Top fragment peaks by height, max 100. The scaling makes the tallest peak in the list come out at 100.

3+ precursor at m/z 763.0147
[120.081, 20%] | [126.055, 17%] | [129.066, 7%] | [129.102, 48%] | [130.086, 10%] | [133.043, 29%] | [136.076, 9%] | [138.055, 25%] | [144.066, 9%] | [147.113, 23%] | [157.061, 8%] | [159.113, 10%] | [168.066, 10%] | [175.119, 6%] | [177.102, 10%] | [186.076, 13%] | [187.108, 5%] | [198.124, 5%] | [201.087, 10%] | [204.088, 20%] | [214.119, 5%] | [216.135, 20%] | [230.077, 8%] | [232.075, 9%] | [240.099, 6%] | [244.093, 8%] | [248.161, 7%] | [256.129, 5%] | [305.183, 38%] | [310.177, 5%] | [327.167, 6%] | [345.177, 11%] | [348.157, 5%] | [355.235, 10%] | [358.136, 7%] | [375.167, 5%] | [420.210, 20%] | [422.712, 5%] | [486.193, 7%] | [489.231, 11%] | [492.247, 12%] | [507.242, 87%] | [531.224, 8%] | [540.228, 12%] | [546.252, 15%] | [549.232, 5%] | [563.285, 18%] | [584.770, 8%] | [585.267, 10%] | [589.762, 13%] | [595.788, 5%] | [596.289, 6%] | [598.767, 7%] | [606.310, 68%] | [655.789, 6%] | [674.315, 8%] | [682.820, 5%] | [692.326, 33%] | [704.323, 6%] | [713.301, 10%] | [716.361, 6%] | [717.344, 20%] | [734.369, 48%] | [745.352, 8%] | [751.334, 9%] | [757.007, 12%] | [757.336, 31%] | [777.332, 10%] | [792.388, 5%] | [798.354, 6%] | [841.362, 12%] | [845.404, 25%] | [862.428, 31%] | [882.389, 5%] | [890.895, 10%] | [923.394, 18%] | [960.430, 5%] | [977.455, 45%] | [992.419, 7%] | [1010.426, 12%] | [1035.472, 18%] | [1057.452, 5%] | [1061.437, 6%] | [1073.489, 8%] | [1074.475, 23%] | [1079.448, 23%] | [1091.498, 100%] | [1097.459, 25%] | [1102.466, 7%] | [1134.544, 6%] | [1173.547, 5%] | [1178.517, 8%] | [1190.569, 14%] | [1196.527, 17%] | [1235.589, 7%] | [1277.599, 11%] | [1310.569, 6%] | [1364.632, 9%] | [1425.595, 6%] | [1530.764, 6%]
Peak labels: 147.113 (y1 +K) | 248.161 (y2 +T) | 305.183 (y3 +G) | 420.210 (y4 +D) | 507.242 (y5 +S) | 606.310 (y6 +V) | 734.369 (y7 +Q) | 862.428 (y8 +Q) | 977.455 (y9 +D) | 489.231 (y9 2+) | 1091.498 (y10 +N) | 546.252 (y10 2+) | 1190.569 (y11 +V) | 595.788 (y11 2+) | 1277.599 (y12 +S) | 1364.632 (y13 +S) | 682.820 (y13 2+) | 798.354 (y15 2+ +AC[Carbamidomethyl]) | 216.135 (b2 +SK) | 345.177 (b3 +E) | 492.247 (b4 +F) | 563.285 (b5 +A) | 692.326 (b6 +E) | 923.394 (b8 +AC[Carbamidomethyl]) | 1010.426 (b9 +S) | 1097.459 (b10 +S) | 549.232 (b10 2+) | 1196.527 (b11 +V) | 598.767 (b11 2+) | 1310.569 (b12 +N) | 655.789 (b12 2+) | 1425.595 (b13 +D) | 713.301 (b13 2+) | 777.332 (b14 2+ +Q) | 841.362 (b15 2+ +Q) | 890.895 (b16 2+ +V) | 129.102 (y1-H2O) | 130.086 (y1-NH3) | 716.361 (y7-H2O) | 717.344 (y7-NH3) | 845.404 (y8-NH3) | 422.712 (y8-H2O 2+) | 960.430 (y9-NH3) | 1073.489 (y10-H2O) | 1074.475 (y10-NH3) | 1173.547 (y11-NH3) | 198.124 (b2-H2O) | 327.167 (b3-H2O) | 674.315 (b6-H2O) | 745.352 (b7-H2O) | 992.419 (b9-H2O) | 1079.448 (b10-H2O) | 540.228 (b10-H2O 2+) | 1178.517 (b11-H2O) | 589.762 (b11-H2O 2+) | 882.389 (b16-NH3 2+) | 757.007 (precursor-H2O 3+) | 757.336 (precursor-NH3 3+) | 159.113 (SV-CO internal) | 187.108 (SV internal) | 201.087 (AE internal) | 214.119 (VN internal) | 230.077 (ND internal) | 232.075 (AC[Carbamidomethyl] internal) | 244.093 (DQ internal) | 348.157 (EFA internal) | 358.136 (NDQ internal) | 486.193 (NDQQ internal) | 120.081 (imm(F)) | 133.043 (imm(C(cam))) | 596.289 (y11 2+ isotope)
Proposed peptides:
1. SKEFAEAC[Carbamidomethyl]SSVNDQQVSDGTK [99%]
Explained intensity: 82%
Backbone bonds with an ion: 18 of 20
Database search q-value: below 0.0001
Measured neutral mass: 2286.022 Da

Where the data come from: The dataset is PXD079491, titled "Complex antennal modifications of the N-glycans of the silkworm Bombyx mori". The sample originates from Bombyx mori. Sample conditions: extract: HILIC glycopeptide enrichment, trypsin in-solution digest. Protein cleavage by trypsin. Tandem mass spectra were obtained on Q Exactive HF by means of HCD fragmentation.